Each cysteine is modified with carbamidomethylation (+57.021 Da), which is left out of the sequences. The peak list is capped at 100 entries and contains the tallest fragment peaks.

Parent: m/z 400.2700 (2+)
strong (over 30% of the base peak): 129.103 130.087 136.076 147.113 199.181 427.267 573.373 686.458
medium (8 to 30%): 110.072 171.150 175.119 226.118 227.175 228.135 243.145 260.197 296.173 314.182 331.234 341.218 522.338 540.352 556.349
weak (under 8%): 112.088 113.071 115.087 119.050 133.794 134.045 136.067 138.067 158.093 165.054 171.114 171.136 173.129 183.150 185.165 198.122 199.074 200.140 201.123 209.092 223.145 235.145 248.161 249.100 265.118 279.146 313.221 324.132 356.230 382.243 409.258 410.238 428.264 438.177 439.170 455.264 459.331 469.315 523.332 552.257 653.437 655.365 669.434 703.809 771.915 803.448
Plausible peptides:
  LLNKAIK	0.90
Modifications: none
Chemical formula: C37H70N10O9
Precursor mass error: -9.1 ppm
Bond coverage: 6 of 6
Stretches of unproven order: none
Fragment ions: 147.11 y(1) | 260.20 y(2) | 331.23 y(3) | 459.33 y(4) | 573.37 y(5) | 686.46 y(6) | 227.18 b(2) | 341.22 b(3) | 469.32 b(4) | 540.35 b(5) | 653.44 b(6) | 129.10 y(1)-18 | 130.09 y(1)-17 | 556.35 y(5)-17 | 669.43 y(6)-17 | 522.34 b(5)-18 | 199.18 a(2) | 313.22 a(3) | 200.14 int. KA | 228.14 int. LN | 243.15 int. NK | 314.18 int. NKA | 356.23 int. LNK | 427.27 int. LNKA

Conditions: The sample analysed here came from Homo sapiens. Proteins were subjected to digestion with trypsin. Peptide fragmentation: HCD.